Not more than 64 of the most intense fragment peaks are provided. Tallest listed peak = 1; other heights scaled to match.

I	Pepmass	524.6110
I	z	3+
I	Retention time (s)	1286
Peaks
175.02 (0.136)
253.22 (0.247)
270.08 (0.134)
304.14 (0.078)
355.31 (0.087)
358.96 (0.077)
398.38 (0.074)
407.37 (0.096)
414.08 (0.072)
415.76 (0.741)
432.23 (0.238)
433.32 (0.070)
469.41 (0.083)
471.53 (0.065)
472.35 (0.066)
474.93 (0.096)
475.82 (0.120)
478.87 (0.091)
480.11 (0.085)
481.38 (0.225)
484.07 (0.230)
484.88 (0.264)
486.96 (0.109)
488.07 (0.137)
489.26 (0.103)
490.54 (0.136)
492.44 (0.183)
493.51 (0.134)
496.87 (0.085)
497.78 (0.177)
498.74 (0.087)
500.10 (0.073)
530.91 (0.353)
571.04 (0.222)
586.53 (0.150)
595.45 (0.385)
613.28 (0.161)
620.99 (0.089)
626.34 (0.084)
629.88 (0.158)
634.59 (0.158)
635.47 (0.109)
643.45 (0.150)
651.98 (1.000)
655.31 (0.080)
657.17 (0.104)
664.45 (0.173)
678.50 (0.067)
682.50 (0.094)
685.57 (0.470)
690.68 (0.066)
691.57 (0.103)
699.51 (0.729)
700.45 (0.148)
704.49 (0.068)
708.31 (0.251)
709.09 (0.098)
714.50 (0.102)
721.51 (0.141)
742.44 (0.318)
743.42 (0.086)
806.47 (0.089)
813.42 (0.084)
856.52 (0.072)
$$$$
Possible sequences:
  LRLETENQRQER - 0.99
PTMs: none; Molecular formula: C63H110N24O23; Calculated monoisotopic mass: 1570.8176 Da; Precursor error: -4.1 ppm; Intensity explained: 47%; Bonds covered: 9 of 11; Neutral mass: 1570.811 Da; Residues the ladder does not order: L1-R2, Q8-R9
Fragment annotation: 175.02 -> y(1) | 253.22 -> b(2)-NH3 | 270.08 -> b(2) | 304.14 -> y(2) | 355.31 -> a(3) | 358.96 -> y(5)^2+ | 414.08 -> y(3)-H2O | 415.76 -> y(6)^2+ | 432.23 -> y(3) | 433.32 -> y(3) isotope | 530.91 -> y(8)^2+ | 571.04 -> b(9)^2+ | 595.45 -> y(9)^2+ | 613.28 -> b(5) | 651.98 -> y(10)^2+ | 699.51 -> b(11)^2+ | 742.44 -> b(6) | 743.42 -> b(6) isotope | 856.52 -> b(7)

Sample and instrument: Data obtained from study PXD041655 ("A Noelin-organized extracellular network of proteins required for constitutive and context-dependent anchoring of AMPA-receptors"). Species listed for the study: Mus musculus and Rattus norvegicus. Conditions of this sample: method: Orbitrap Elite, nanoLC-MS/MS, CID top-10, positive; genotype: wild type; treatment: affinity purification with anti-GluA1-4 antibody mix. Digestion: trypsin. These are CID spectra. The fragment scans are low resolution (about ±0.5 m/z).